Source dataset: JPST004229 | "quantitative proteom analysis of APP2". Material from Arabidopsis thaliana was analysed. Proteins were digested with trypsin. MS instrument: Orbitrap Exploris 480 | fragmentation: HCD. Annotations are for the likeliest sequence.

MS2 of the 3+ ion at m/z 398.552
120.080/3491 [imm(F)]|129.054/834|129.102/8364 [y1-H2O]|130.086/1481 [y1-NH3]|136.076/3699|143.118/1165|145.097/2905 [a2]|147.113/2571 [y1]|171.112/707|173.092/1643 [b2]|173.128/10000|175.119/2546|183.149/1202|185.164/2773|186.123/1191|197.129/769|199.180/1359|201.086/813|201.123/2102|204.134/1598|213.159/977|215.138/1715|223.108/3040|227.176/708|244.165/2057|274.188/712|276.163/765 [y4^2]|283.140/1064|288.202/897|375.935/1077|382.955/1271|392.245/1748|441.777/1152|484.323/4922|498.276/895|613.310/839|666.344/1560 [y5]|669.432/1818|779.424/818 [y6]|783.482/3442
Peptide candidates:
1. TAELIDFKEK (almost certain, 99%)
Modified residues: none
Share of listed intensity explained: 29%
Bonds covered: 5 of 9
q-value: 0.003
Neutral mass: 1192.634 Da
Order not fixed by the main ion series: T1-A2, E3-L4, F7-E9